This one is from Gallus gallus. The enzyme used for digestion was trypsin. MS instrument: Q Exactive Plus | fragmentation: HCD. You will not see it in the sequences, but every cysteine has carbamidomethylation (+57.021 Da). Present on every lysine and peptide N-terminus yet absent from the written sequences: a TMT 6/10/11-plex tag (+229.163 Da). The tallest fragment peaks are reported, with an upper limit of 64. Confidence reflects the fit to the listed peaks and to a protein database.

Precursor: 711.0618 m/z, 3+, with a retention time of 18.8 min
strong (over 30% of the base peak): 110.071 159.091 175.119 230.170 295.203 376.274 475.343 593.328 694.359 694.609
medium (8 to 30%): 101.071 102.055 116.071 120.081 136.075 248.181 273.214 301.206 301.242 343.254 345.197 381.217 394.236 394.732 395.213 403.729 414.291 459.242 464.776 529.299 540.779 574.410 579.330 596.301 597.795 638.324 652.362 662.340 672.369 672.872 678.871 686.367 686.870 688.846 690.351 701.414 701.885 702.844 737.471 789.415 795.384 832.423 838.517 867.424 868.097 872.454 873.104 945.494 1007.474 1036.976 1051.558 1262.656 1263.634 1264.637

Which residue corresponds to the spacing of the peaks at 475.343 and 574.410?
Gap 99.067: valine (V), residue mass 99.068.

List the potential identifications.
- HLGN(+0.98)HQYNVTYVVK, fairly confident, 95%

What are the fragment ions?
230.170 -> intact tag, 110.071 -> H immonium, 376.274 -> y1, 475.343 -> y2, 459.242 -> b6(2+), 395.213 -> b5(2+), 597.795 -> b8(2+), 652.362 -> b4, 574.410 -> y3, 838.517 -> y5, 737.471 -> y4, 101.071 -> Q immonium, 789.415 -> b5, 540.779 -> b7(2+), 136.075 -> Y immonium, 688.846 -> b10-H2O(2+), 638.324 -> b9-H2O(2+)

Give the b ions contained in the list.
b4, b5, b6, b7 and b8.

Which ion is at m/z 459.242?
What appears at m/z 459.242 is b6(2+), namely the first 6 residues (HLGNHQ), charge 2+.

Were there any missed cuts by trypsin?
No missed sites.

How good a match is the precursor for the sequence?
Theory gives m/z 711.0615; the error is then +0.4 ppm.